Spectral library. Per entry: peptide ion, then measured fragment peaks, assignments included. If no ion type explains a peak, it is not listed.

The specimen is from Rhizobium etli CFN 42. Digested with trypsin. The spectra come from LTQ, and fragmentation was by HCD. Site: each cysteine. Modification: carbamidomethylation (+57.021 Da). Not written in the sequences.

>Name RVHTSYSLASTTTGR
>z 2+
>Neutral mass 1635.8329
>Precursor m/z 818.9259
1480.747/14 (y14)
1463.743/6 (b14 isotope)
1462.733/6 (b14)
1381.669/9 (y13)
1304.669/1 (b12)
1244.626/8 (y12)
1226.608/2 (y12-H2O)
1203.623/2 (b11)
1143.556/8 (y11)
1102.569/2 (b10)
1056.539/3 (y10)
1015.533/7 (b9)
944.495/5 (b8)
893.473/2 (y9)
810.416/100 (parent-NH3++)
809.922/32 (parent-H2O++)
744.380/1 (b6)
693.359/1 (y7)
691.341/5 (y13++)
682.335/2 (y13-H2O++)
676.338/1 (y7-NH3)
622.318/2 (y6)
508.271/2 (b9++)
393.239/2 (b3)
316.162/4 (y3-NH3)
256.177/1 (b2)
239.152/2 (b2-NH3)
232.141/2 (y2)
215.115/1 (y2-NH3)
175.120/13 (y1)
158.093/2 (y1-NH3)
157.109/5 (y1-H2O)
112.088/2 (R-NH3 immonium)
110.072/1 (H immonium)
How sure: 0.99

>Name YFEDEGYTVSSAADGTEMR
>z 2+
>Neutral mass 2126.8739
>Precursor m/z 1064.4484
1444.644/41 (y14)
1387.623/26 (y13)
1224.556/64 (y12)
1123.517/47 (y11)
1024.439/100 (y10)
937.409/35 (y9)
850.379/21 (y8)
779.336/28 (y7)
708.301/7 (y6)
593.273/56 (y5)
555.217/5 (b4)
519.229/6 (y4-NH3)
350.137/8 (internal-EGY)
311.140/25 (b2)
306.162/20 (y2)
302.100/6 (internal-DEG)
283.145/35 (a2)
277.119/9 (internal-FE)
175.120/36 (y1)
136.076/24 (Y immonium)
120.081/7 (F immonium)
How sure: 0.99

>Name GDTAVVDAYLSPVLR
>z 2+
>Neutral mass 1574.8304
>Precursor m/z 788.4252
1302.743/4 (y12)
1231.711/24 (y11)
1132.642/100 (y10)
1033.573/84 (y9)
918.546/38 (y8)
892.411/3 (b9)
847.508/37 (y7)
729.345/4 (b8)
684.444/26 (y6)
571.360/32 (y5)
543.279/5 (b6)
525.270/3 (b6-H2O)
484.327/18 (y4)
467.300/3 (y4-NH3)
444.212/26 (b5)
426.199/9 (b5-H2O)
416.216/7 (a5)
345.142/27 (b4)
327.132/28 (b4-H2O)
288.204/3 (y2)
274.105/14 (b3)
272.162/7 (internal-TAV)
256.094/14 (b3-H2O)
254.151/2 (internal-TAV-H2O)
217.083/3 (internal-DT)
201.124/4 (internal-LS)
175.120/16 (y1)
173.093/5 (internal-TA)
171.114/4 (internal-AV)
143.119/3 (internal-AV-CO)
136.077/4 (Y immonium)
How sure: 0.99

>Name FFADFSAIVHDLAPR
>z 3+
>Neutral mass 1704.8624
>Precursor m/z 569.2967
1225.676/3 (y11)
1078.606/15 (y10)
991.574/15 (y9)
920.536/25 (y8)
807.451/49 (y7)
779.909/6 (y14++)
708.383/46 (y6)
706.374/35 (y13++)
697.369/3 (y13-H2O++)
670.855/14 (y12++)
613.342/16 (y11++)
571.323/17 (y5)
539.807/13 (y10++)
496.290/7 (y9++)
481.210/2 (b4)
460.772/5 (y8++)
456.296/15 (y4)
421.174/6 (internal-ADFS)
419.232/2 (internal-FSAI)
404.230/5 (y7++)
366.183/3 (b3)
354.695/8 (y6++)
350.137/2 (internal-DFS)
343.211/7 (y3)
334.142/9 (internal-FAD)
332.126/3 (internal-DFS-H2O)
306.146/2 (internal-FSA)
295.146/21 (b2)
288.136/5 (internal-FSA-H2O)
272.175/8 (y2)
267.151/75 (a2)
263.105/2 (internal-DF)
255.147/3 (y2-NH3)
235.109/5 (internal-FS)
219.114/2 (internal-FA)
217.098/2 (internal-FS-H2O)
213.161/2 (internal-IV)
191.119/4 (internal-FA-CO)
187.072/2 (internal-AD)
185.166/5 (internal-IV-CO)
175.120/4 (y1)
159.078/2 (internal-SA)
120.082/100 (F immonium)
110.072/4 (H immonium)
How sure: 0.99

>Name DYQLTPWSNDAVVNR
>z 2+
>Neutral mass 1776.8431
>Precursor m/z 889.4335
1371.706/8 (y12)
1258.623/18 (y11)
1240.611/2 (y11-H2O)
1157.575/100 (y10)
1140.550/5 (y10-NH3)
1139.569/2 (y10-H2O)
1060.518/4 (y9)
874.441/8 (y8)
787.408/3 (y7)
673.365/1 (y6)
621.290/5 (b5)
603.282/2 (b5-H2O)
579.292/4 (y10++)
558.339/9 (y5)
520.242/6 (b4)
487.301/2 (y4)
407.158/20 (b3)
389.149/4 (b3-H2O)
388.233/4 (y3)
343.199/3 (internal-QLT)
325.188/3 (internal-QLT-H2O)
292.130/4 (internal-YQ)
289.164/3 (y2)
284.141/1 (internal-PW)
279.099/8 (b2)
261.091/2 (b2-H2O)
251.104/11 (a2)
242.151/7 (internal-QL)
215.140/2 (internal-LT)
197.129/2 (internal-LT-H2O)
175.120/6 (y1)
171.114/2 (internal-AV)
159.092/2 (W immonium)
136.076/3 (Y immonium)
How sure: 0.99

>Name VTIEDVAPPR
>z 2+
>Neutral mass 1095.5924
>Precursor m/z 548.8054
997.535/21 (y9)
896.487/69 (y8)
783.403/100 (y7)
765.391/6 (y7-H2O)
654.360/73 (y6)
558.280/8 (b5)
540.266/6 (b5-H2O)
539.332/37 (y5)
459.211/5 (internal-TIED)
443.253/3 (b4)
440.264/55 (y4)
415.184/3 (internal-EDVA)
369.226/63 (y3)
358.162/10 (internal-IED)
352.200/8 (y3-NH3)
351.216/3 (y3-H2O)
344.184/3 (internal-TIE)
344.147/3 (internal-EDV)
326.137/3 (internal-EDV-H2O)
296.198/24 (b3-H2O)
272.174/4 (y2)
243.135/16 (internal-IE)
215.140/19 (internal-TI)
201.124/31 (b2)
197.130/3 (internal-TI-H2O)
187.145/16 (internal-TI-CO)
183.114/12 (b2-H2O)
175.120/20 (y1)
173.129/28 (a2)
169.098/3 (internal-AP)
How sure: 0.99